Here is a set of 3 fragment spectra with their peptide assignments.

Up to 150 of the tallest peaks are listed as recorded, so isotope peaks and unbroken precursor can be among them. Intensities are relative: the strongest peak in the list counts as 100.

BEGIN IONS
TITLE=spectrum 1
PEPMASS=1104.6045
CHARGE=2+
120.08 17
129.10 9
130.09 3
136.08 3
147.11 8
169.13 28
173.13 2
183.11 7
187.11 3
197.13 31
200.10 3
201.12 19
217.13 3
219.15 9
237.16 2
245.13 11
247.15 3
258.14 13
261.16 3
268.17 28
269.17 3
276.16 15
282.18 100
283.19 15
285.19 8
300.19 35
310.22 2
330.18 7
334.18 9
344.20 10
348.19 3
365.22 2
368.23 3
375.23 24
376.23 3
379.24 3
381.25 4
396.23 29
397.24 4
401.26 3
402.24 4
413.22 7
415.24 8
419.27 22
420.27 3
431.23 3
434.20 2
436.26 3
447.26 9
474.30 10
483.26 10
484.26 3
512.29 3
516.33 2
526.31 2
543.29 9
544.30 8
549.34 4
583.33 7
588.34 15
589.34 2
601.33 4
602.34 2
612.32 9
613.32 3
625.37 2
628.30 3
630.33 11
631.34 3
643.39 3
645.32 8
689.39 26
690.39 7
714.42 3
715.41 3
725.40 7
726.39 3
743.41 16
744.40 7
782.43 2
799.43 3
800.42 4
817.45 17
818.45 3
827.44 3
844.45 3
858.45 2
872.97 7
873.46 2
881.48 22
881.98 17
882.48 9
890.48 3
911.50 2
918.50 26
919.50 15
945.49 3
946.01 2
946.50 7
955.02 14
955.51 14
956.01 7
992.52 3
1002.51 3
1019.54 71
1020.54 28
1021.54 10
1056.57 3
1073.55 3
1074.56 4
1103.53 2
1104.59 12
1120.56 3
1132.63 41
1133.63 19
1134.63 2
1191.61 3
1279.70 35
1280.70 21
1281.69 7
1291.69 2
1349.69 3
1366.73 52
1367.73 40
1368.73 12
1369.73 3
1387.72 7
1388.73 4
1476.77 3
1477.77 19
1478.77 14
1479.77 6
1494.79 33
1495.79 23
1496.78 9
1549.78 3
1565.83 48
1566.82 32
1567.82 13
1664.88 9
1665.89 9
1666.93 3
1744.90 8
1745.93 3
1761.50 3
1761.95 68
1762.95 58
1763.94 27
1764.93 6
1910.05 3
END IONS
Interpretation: LSVFPVAQSFITTQTNVVEK (high, 99%)
Fragment ions:
| m/z | ion |
|---|---|
| 120.08 | imm. F |
| 129.10 | y1-H2O |
| 130.09 | y1-NH3 |
| 147.11 | y1 |
| 169.13 | internal-PV-CO |
| 173.13 | a2 |
| 183.11 | b2-H2O |
| 187.11 | internal-SV |
| 197.13 | internal-PV |
| 200.10 | internal-AQ |
| 201.12 | b2 |
| 217.13 | internal-FP-CO |
| 219.15 | internal-VF-CO |
| 245.13 | internal-FP |
| 247.15 | internal-VF |
| 258.14 | y2-H2O |
| 261.16 | internal-FI |
| 268.17 | internal-PVA |
| 269.17 | internal-PVA 13C |
| 276.16 | y2 |
| 282.18 | b3-H2O |
| 283.19 | b3-H2O 13C |
| 300.19 | b3 |
| 330.18 | internal-SFI-H2O |
| 334.18 | internal-SVF |
| 344.20 | internal-VFP |
| 348.19 | internal-SFI |
| 375.23 | y3 |
| 376.23 | y3 13C |
| 396.23 | internal-PVAQ |
| 415.24 | internal-FPVA |
| 419.27 | a4 |
| 420.27 | a4 13C |
| 431.23 | internal-SVFP |
| 434.20 | internal-AQSF |
| 447.26 | b4 |
| 474.30 | y4 |
| 483.26 | internal-PVAQS |
| 526.31 | b5-H2O |
| 588.34 | y5 |
| 589.34 | y5 13C |
| 625.37 | b6-H2O |
| 630.33 | internal-PVAQSF |
| 631.34 | internal-PVAQSF 13C |
| 643.39 | b6 |
| 689.39 | y6 |
| 690.39 | y6 13C |
| 714.42 | b7 |
| 799.43 | y7-H2O |
| 800.42 | y7-NH3 |
| 817.45 | y7 |
| 818.45 | y7 13C |
| 872.97 | y16-NH3++ |
| 881.48 | y16++ |
| 881.98 | y16++ 13C |
| 882.48 | y16++ 13C2 |
| 911.50 | b9-H2O |
| 918.50 | y8 |
| 919.50 | y8 13C |
| 946.01 | y17-H2O++ |
| 946.50 | y17-NH3++ |
| 955.02 | y17++ |
| 955.51 | y17++ 13C |
| 956.01 | y17++ 13C2 |
| 1002.51 | y9-NH3 |
| 1019.54 | y9 |
| 1020.54 | y9 13C |
| 1021.54 | y9 13C2 |
| 1132.63 | y10 |
| 1133.63 | y10 13C |
| 1134.63 | y10 13C2 |
| 1279.70 | y11 |
| 1280.70 | y11 13C |
| 1281.69 | y11 13C2 |
| 1349.69 | y12-NH3 |
| 1366.73 | y12 |
| 1367.73 | y12 13C |
| 1368.73 | y12 13C2 |
| 1369.73 | y12 13C3 |
| 1476.77 | y13-H2O |
| 1477.77 | y13-NH3 |
| 1478.77 | y13-NH3 13C |
| 1479.77 | y13-NH3 13C2 |
| 1494.79 | y13 |
| 1495.79 | y13 13C |
| 1565.83 | y14 |
| 1566.82 | y14 13C |
| 1567.82 | y14 13C2 |
| 1664.88 | y15 |
| 1665.89 | y15 13C |
| 1744.90 | y16-NH3 |
| 1761.95 | y16 |
| 1762.95 | y16 13C |

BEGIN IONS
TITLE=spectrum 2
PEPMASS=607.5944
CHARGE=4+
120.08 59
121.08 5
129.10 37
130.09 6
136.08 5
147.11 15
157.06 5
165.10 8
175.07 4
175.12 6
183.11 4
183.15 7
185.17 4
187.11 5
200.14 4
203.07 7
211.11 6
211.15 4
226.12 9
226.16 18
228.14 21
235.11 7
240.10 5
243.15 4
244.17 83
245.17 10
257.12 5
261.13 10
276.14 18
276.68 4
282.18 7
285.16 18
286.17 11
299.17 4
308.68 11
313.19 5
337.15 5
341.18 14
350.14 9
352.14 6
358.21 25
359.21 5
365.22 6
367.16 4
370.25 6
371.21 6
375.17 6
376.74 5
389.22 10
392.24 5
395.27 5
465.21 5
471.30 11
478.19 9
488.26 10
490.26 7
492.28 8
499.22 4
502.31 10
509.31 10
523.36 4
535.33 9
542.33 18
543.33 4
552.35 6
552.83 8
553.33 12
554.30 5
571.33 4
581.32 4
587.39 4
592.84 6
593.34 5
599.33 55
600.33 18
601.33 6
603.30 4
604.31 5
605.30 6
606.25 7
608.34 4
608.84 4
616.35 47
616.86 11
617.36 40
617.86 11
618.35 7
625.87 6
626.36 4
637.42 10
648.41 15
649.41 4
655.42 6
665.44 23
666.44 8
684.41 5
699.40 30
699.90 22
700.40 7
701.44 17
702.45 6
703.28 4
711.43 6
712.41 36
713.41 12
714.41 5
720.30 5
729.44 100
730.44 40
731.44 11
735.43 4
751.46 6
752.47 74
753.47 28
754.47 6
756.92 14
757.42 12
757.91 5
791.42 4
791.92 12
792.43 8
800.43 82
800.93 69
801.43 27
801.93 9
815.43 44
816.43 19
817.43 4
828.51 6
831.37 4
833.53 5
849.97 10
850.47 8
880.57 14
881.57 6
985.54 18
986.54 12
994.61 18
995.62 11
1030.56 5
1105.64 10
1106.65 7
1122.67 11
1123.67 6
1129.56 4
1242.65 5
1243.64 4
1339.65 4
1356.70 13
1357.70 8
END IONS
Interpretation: KLM[+15.9949]LNLVSDFQQNKPLALNPK (high, 99%)
Fragment ions:
| m/z | ion |
|---|---|
| 120.08 | imm. F |
| 121.08 | imm. F 13C |
| 129.10 | y1-H2O |
| 130.09 | y1-NH3 |
| 147.11 | y1 |
| 175.07 | internal-SD-CO |
| 183.15 | internal-PL-CO |
| 187.11 | internal-VS |
| 200.14 | internal-LN-CO |
| 203.07 | internal-SD |
| 211.15 | internal-PL |
| 226.16 | y2-H2O |
| 228.14 | internal-LN |
| 243.15 | b4-NH3++ |
| 244.17 | y2 |
| 245.17 | y2 13C |
| 257.12 | internal-QQ |
| 261.13 | internal-LM[+15.9949] |
| 276.14 | internal-FQ |
| 282.18 | internal-PLA |
| 299.17 | internal-ALN |
| 308.68 | b5++ |
| 341.18 | y3-NH3 |
| 350.14 | internal-SDF |
| 358.21 | y3 |
| 359.21 | y3 13C |
| 365.22 | b6++ |
| 371.21 | b3-H2O |
| 375.17 | internal-M[+15.9949]LN |
| 376.74 | y7++ |
| 389.22 | b3 |
| 395.27 | internal-PLAL |
| 471.30 | y4 |
| 478.19 | internal-SDFQ |
| 488.26 | internal-LM[+15.9949]LN |
| 502.31 | b4 |
| 509.31 | internal-PLALN |
| 542.33 | y5 |
| 553.33 | y10-NH3++ |
| 599.33 | b5-NH3 |
| 600.33 | b5-NH3 13C |
| 601.33 | b5-NH3 13C2 |
| 616.35 | b5 |
| 625.87 | y11++ |
| 655.42 | y6 |
| 665.44 | b6-CH4SO |
| 666.44 | b6-CH4SO 13C |
| 699.40 | y12++ |
| 699.90 | y12++ 13C |
| 700.40 | y12++ 13C2 |
| 701.44 | a6 |
| 702.45 | a6 13C |
| 712.41 | b6-NH3 |
| 713.41 | b6-NH3 13C |
| 714.41 | b6-NH3 13C2 |
| 729.44 | b6 |
| 730.44 | b6 13C |
| 731.44 | b6 13C2 |
| 752.47 | y7 |
| 753.47 | y7 13C |
| 754.47 | y7 13C2 |
| 756.92 | y13++ |
| 757.42 | y13++ 13C |
| 791.42 | y14-H2O++ |
| 791.92 | y14-NH3++ |
| 792.43 | y14-NH3++ 13C |
| 800.43 | y14++ |
| 800.93 | y14++ 13C |
| 801.43 | y14++ 13C2 |
| 801.93 | y14++ 13C3 |
| 828.51 | b7 |
| 849.97 | y15++ |
| 850.47 | y15++ 13C |
| 880.57 | y8 |
| 881.57 | y8 13C |
| 994.61 | y9 |
| 995.62 | y9 13C |
| 1030.56 | b9 |
| 1105.64 | y10-NH3 |
| 1106.65 | y10-NH3 13C |
| 1122.67 | y10 |
| 1123.67 | y10 13C |

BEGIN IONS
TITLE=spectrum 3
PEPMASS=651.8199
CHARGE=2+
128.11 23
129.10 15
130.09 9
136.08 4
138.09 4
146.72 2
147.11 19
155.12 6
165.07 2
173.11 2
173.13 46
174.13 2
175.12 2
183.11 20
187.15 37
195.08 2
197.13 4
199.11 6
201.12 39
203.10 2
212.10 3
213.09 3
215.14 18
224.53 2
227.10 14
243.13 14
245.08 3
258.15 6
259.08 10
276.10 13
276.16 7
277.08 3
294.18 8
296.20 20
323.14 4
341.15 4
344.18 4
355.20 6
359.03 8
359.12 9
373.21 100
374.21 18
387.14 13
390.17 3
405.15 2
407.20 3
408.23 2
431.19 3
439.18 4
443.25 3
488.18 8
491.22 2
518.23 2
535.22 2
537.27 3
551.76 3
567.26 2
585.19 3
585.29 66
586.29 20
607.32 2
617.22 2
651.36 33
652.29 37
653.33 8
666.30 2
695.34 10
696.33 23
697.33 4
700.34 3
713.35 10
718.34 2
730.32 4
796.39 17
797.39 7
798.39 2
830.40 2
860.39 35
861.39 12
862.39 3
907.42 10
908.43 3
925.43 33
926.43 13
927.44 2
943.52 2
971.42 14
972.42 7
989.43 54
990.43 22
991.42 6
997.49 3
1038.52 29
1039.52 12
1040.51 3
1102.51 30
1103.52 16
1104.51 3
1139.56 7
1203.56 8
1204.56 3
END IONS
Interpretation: VTIEM[+15.9949]QPDPEK (high, 99%)
Fragment ions:
| m/z | ion |
|---|---|
| 129.10 | y1-H2O |
| 130.09 | y1-NH3 |
| 147.11 | y1 |
| 173.13 | a2 |
| 174.13 | a2 13C |
| 183.11 | b2-H2O |
| 187.15 | internal-TI-CO |
| 197.13 | internal-TI-H2O |
| 199.11 | internal-PE-CO |
| 201.12 | b2 |
| 213.09 | internal-PD |
| 215.14 | internal-TI |
| 227.10 | internal-PE |
| 243.13 | internal-IE |
| 258.15 | y2-H2O |
| 259.08 | internal-EM[+15.9949]-H2O |
| 276.10 | internal-M[+15.9949]Q |
| 276.16 | y2 |
| 277.08 | internal-EM[+15.9949] |
| 296.20 | b3-H2O |
| 341.15 | internal-QPD |
| 344.18 | internal-TIE |
| 355.20 | y3-H2O |
| 373.21 | y3 |
| 374.21 | y3 13C |
| 387.14 | internal-EM[+15.9949]Q-H2O |
| 390.17 | internal-IEM[+15.9949] |
| 405.15 | internal-EM[+15.9949]Q |
| 439.18 | internal-PDPE |
| 443.25 | b4 |
| 488.18 | internal-M[+15.9949]QPD |
| 491.22 | internal-TIEM[+15.9949] |
| 551.76 | y9++ |
| 585.29 | y5 |
| 586.29 | y5 13C |
| 695.34 | y6-H2O |
| 696.33 | y6-NH3 |
| 697.33 | y6-NH3 13C |
| 700.34 | b6-H2O |
| 713.35 | y6 |
| 718.34 | b6 |
| 796.39 | y7-CH4SO |
| 797.39 | y7-CH4SO 13C |
| 798.39 | y7-CH4SO 13C2 |
| 860.39 | y7 |
| 861.39 | y7 13C |
| 862.39 | y7 13C2 |
| 925.43 | y8-CH4SO |
| 926.43 | y8-CH4SO 13C |
| 971.42 | y8-H2O |
| 972.42 | y8-H2O 13C |
| 989.43 | y8 |
| 990.43 | y8 13C |
| 991.42 | y8 13C2 |
| 1038.52 | y9-CH4SO |
| 1039.52 | y9-CH4SO 13C |
| 1040.51 | y9-CH4SO 13C2 |
| 1102.51 | y9 |
| 1103.52 | y9 13C |
| 1104.51 | y9 13C2 |
| 1139.56 | y10-CH4SO |
| 1203.56 | y10 |
| 1204.56 | y10 13C |

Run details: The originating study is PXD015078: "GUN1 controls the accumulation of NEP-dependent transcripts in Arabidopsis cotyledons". The origin of the sample is Arabidopsis thaliana. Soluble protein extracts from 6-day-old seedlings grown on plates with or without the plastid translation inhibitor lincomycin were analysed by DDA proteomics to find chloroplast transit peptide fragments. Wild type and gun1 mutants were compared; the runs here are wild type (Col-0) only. Digestion protease: trypsin. The instrument used was Q Exactive.